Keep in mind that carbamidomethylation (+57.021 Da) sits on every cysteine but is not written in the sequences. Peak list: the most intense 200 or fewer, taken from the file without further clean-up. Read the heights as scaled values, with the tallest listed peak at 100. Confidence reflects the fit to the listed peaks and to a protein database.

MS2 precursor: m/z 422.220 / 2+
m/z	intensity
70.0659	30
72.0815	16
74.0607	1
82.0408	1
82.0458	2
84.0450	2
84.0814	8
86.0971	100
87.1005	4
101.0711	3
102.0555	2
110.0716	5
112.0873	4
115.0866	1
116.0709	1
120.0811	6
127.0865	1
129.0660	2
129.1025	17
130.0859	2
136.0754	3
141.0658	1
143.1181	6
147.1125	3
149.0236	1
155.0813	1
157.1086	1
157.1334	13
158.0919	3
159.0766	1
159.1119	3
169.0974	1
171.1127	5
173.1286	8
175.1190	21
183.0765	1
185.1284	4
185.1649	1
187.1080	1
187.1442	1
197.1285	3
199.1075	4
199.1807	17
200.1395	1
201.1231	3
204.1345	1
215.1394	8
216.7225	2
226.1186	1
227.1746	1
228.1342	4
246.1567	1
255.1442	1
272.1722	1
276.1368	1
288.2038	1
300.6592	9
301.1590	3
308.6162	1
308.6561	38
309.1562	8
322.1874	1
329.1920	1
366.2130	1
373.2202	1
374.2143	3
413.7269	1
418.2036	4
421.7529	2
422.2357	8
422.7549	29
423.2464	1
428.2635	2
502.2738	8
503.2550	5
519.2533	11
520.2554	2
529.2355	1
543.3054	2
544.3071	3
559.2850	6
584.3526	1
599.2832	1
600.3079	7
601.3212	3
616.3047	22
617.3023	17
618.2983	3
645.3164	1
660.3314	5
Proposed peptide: GGLPTNER
P(correct): 85%
Lower-ranked matches: none found
Elemental formula: C34H58N12O13
Intensity explained: 53%
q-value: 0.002
Source protein: Ribonuclease 3 (rnc, Q0RDN0)
Position in protein: 41-48
Species: Frankia alni
Identified fragments:
175.1190 → y1
418.2036 → y3
519.2533 → y4
616.3047 → y5
308.6561 → y5 2+
228.1342 → b3
157.1086 → y1-H2O
158.0919 → y1-NH3
599.2832 → y5-NH3
200.1395 → a3
143.1181 → internal GL-CO
171.1127 → internal GL
199.1075 → internal PT
70.0659 → immonium P
74.0607 → immonium T
84.0450 → immonium E-H2O
86.0971 → immonium L/I
102.0555 → immonium E
112.0873 → immonium R-NH3
87.1005 → immonium L/I isotope
309.1562 → y5 2+ isotope
520.2554 → y4 isotope
617.3023 → y5 isotope

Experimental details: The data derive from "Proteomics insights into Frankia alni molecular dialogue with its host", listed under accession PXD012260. Sample organism: Frankia alni ACN14a. Protease used: trypsin. Spectra from Q Exactive.